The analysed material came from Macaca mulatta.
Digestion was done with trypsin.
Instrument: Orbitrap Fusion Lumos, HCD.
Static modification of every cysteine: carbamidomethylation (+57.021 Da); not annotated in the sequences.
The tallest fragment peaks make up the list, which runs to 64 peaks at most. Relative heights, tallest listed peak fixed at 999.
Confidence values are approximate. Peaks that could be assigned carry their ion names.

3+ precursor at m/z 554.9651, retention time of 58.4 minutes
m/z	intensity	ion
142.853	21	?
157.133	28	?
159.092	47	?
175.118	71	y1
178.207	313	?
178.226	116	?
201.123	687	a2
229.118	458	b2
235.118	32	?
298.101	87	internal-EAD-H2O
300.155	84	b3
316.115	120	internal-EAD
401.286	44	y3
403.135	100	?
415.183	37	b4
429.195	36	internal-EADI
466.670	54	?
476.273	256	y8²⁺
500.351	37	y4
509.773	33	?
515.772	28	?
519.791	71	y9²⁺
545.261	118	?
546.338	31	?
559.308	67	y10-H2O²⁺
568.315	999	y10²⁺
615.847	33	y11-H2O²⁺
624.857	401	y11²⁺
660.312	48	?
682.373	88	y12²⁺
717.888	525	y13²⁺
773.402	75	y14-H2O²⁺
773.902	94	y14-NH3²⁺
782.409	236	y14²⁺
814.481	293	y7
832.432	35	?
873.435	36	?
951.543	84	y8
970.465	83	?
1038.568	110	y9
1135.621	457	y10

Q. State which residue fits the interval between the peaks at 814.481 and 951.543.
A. A residue mass of 137.059, that of histidine (H), matches the observed gap of 137.062.

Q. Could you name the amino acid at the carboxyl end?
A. It is arginine (R).

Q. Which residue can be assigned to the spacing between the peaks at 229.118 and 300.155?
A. Difference 71.037, in line with alanine (A) (residue mass 71.037).

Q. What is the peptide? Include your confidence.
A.
  VEADIPSHGQEVLIR	99%

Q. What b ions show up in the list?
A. b2, b3 and b4.